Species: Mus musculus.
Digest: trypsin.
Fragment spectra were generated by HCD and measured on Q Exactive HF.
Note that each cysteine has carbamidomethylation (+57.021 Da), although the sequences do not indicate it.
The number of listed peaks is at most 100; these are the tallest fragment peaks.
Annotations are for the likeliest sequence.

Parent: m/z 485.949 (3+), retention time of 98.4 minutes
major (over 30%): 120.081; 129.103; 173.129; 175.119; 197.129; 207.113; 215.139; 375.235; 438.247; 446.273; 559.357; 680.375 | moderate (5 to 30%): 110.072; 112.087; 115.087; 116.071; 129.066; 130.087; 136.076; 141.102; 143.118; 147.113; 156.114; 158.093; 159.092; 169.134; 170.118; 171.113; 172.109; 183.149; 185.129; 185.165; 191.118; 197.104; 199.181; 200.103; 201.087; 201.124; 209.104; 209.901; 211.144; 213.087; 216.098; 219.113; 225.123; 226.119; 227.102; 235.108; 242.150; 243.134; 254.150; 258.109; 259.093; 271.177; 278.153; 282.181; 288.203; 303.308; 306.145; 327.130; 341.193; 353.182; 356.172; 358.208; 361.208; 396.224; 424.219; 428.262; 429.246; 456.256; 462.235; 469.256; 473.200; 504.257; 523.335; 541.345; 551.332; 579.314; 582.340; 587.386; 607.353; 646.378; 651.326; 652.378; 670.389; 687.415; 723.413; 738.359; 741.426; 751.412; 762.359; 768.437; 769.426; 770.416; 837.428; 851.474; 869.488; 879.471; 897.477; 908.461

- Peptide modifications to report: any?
  No.

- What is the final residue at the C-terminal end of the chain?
  It is arginine (R).

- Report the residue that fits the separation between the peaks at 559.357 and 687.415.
  The step is 128.058; glutamine (Q) has residue mass 128.059 and matches it.

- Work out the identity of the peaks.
  imm R-17	112.087
LG-28 internal	143.118
y1-17	158.093
LG internal	171.113
AQ-28 internal	172.109
SL-28 internal	173.129
y1	175.119
LA internal	185.129
AQ internal	200.103
EA internal	201.087
SL internal	201.124
a2	215.139
b2-18	225.123
QL internal	242.150
b2	243.134
y2-17	271.177
y2	288.203
y3-17	358.208
y3	375.235
y4-18	428.262
y4-17	429.246
b4-18	438.247
y4	446.273
b4	456.256
y5-18	541.345
b5-18	551.332
y5	559.357
y11^2+	607.353
y6-17	670.389
b6-18	680.375
y6	687.415
y7-17	741.426
b7-18	751.412
b7	769.426
y8-18	869.488
b8-18	879.471
b8	897.477

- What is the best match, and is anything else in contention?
  ELGRLEAQLASLR (0.99)